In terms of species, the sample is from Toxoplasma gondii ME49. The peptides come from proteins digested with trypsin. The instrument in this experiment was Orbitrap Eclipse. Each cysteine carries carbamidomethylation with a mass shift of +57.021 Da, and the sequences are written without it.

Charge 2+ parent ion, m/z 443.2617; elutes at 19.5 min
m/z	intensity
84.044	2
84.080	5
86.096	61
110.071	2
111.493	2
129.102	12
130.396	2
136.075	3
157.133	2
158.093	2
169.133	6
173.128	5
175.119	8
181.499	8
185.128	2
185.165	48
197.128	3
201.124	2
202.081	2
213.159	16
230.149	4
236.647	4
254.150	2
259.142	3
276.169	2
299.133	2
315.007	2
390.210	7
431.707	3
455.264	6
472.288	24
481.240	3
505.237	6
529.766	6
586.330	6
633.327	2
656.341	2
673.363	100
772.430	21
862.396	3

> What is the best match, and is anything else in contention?
IVSNPVTR - near certain, 99%

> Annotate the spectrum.
175.119 y1 +R, 276.169 y2 +T, 472.288 y4 +PV, 236.647 y4 2+, 586.330 y5 +N, 673.363 y6 +S, 772.430 y7 +V, 213.159 b2 +IV, 158.093 y1-NH3, 259.142 y2-NH3, 455.264 y4-NH3, 656.341 y6-NH3, 185.165 a2, 169.133 int(PV-CO), 173.128 int(VT-CO), 197.128 int(PV), 201.124 int(VT), 202.081 int(SN), 299.133 int(SNP), 86.096 imm(L/I)

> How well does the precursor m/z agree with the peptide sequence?
That is an error of +1.0 ppm, since the calculated m/z is 443.2613.

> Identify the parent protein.
DEAD/DEAH box helicase domain-containing protein (TGME49_284050, S8F542), residues 2258 to 2265.

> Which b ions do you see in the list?
b2.